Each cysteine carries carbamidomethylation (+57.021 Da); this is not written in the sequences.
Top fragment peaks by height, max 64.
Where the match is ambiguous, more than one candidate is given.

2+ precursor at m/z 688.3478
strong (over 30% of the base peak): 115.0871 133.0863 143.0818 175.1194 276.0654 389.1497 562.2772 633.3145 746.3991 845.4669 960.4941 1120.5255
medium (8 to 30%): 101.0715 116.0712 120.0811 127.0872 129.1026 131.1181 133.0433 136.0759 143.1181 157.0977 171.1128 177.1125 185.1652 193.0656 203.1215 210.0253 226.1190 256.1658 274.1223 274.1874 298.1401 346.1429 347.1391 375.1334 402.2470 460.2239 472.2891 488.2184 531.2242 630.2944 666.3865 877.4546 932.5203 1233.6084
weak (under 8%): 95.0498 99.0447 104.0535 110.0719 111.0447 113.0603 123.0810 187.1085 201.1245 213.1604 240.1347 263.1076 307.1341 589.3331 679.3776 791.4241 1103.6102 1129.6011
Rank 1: (+43.01)-VICDVLACQVR [90%]
Mods: carbamylation on the N-terminus; Precursor error: +4.5 ppm; Explained intensity: 66%; Backbone bonds with an ion: 10 of 10; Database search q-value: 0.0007
Peak identities: immonium Q 101.0715 | a1 115.0871 | immonium C(cam) 133.0433 | b1 143.0818 | y1 175.1194 | VL-CO internal 185.1652 | VL internal 213.1604 | b2 256.1658 | IC internal 274.1223 | y2 274.1874 | CD internal 276.0654 | CDV internal 375.1334 | ICD internal 389.1497 | y3 402.2470 | ICDV internal 488.2184 | b4 531.2242 | y4 562.2772 | b5 630.2944 | y5 633.3145 | y6 746.3991 | y7 845.4669 | y8 960.4941 | y9 1120.5255 | y10 1233.6084

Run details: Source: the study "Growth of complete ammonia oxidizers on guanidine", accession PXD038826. Derived from Candidatus Nitrospira inopinata. Enzyme: trypsin. Recorded with HCD fragmentation (instrument: Q Exactive HF).